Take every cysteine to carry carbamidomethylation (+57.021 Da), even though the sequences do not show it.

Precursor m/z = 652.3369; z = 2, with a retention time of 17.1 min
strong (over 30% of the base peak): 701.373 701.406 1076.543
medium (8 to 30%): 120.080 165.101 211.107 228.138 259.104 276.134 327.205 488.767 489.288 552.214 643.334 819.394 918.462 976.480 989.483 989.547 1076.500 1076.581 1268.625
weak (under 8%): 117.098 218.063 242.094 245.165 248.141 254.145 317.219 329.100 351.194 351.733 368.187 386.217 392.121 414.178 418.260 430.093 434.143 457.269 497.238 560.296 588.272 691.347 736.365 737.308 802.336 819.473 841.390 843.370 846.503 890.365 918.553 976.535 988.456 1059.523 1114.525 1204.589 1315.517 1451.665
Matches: {"VQSAVQMNEAVK": "99%"}
Molecular formula: C54H94N16O19S
Precursor error: -0.7 ppm
Backbone bonds with an ion: 8 of 11
Source protein: Chromatin-modifying protein 1a (T265_11150, A0A074ZYK7)
Taxon: Opisthorchis viverrini
Order taken from the database: N8-E9, A10-K12
Fragment assignments: 211.107 (b2-NH3), 228.138 (b2), 317.219 (y3), 368.187 (b4-H2O), 386.217 (b4), 560.296 (y5), 643.334 (prec-H2O^2+), 691.347 (y6), 819.394 (y7), 841.390 (b8-NH3), 918.462 (y8), 989.483 (y9), 1059.523 (y10-NH3), 1076.543 (y10), 1204.589 (y11)

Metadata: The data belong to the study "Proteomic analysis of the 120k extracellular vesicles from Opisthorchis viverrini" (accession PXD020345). Source species: Opisthorchis viverrini. The sample: material: 120k extracellular vesicles from adult worm excretory/secretory products; medium: RPMI 1640 with 1% glucose; extract: intravesicular cargo proteins (sonication release); fraction: gel slice 5. Proteins were proteolysed with trypsin. What were the spectra measured on? TripleTOF 6600.